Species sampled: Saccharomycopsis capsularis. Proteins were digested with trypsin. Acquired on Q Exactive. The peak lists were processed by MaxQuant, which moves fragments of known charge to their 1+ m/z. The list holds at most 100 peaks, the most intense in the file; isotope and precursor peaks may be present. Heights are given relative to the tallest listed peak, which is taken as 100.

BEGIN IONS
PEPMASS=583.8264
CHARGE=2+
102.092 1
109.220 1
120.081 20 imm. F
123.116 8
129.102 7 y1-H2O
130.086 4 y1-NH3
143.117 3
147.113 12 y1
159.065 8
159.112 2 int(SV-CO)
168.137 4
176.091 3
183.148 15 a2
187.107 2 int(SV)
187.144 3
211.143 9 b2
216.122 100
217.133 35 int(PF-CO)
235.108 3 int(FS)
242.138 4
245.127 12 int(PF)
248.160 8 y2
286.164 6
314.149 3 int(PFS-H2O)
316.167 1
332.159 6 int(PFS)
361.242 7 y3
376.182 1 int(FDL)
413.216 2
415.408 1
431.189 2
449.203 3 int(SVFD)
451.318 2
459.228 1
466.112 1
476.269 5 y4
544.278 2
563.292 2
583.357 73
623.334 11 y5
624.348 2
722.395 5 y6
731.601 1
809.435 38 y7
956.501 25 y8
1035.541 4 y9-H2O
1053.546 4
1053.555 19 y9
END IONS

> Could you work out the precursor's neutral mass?
Evaluating 2 × (m/z − 1.00728) gives 1165.638 Da.

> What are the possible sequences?
1. LPFSVFDLTK - 99%

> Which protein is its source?
Catalase (DASC09_003310, A0AAV5QE31, Saccharomycopsis crataegensis), residues 272 to 281 (other genes whose proteins hold it: 1).

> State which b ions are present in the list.
b2.

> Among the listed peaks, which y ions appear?
y1, y2, y3, y4, y5, y6, y7, y8 and y9.

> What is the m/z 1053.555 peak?
The peak at m/z 1053.555 is the ion y9, which here means the last 9 residues (PFSVFDLTK), charge 1+.